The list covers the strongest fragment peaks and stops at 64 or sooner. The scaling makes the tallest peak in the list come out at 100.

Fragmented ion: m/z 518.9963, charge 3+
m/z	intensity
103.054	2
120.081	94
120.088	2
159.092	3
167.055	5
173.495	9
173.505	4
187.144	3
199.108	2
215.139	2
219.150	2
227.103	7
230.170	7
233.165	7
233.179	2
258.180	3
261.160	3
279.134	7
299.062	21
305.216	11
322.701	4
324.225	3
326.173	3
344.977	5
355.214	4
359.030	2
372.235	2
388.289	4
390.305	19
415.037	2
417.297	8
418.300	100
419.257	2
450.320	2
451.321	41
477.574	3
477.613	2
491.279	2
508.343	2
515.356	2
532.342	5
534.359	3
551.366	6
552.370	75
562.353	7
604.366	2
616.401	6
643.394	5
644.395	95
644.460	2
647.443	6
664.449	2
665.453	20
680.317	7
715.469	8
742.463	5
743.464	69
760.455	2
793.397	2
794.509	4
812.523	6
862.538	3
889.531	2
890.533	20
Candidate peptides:
* [+304.2071]-IPEVFLTK[+304.2071] (99%)
Monoisotopic mass: 1553.9678 Da
Mass error: -0.5 ppm
Bond coverage: 7 of 7
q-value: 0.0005
Protein's organism: Bos taurus
Cleavage: one end was not made by the enzyme
Explained peaks:
418.300	b1
644.395	b3
120.081	immonium F
552.370	y2
743.464	b4
451.321	y1
890.533	b5
665.453	y3
390.305	a1
305.216	cleaved tag
715.469	a4
233.165	internal FL-CO
227.103	internal PE
647.443	y3-H2O
616.401	a3
812.523	y4
794.509	y4-H2O
187.144	internal LT-CO
862.538	a5
324.225	y3-H2O++
534.359	y2-H2O
261.160	internal FL
326.173	internal PEV
215.139	internal LT
199.108	internal PE-CO
515.356	b2

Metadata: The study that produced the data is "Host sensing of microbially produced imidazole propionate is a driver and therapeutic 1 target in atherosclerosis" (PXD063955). The origin of the sample is Mus musculus. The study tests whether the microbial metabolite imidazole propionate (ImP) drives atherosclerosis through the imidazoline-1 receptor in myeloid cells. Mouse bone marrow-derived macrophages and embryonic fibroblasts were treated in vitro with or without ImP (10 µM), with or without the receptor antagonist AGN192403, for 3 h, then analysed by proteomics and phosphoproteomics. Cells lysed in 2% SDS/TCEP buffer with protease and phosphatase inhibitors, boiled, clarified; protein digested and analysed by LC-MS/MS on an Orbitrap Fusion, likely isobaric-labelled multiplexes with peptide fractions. The proteins underwent trypsin digestion. Fragmentation: HCD; instrument: Orbitrap Fusion.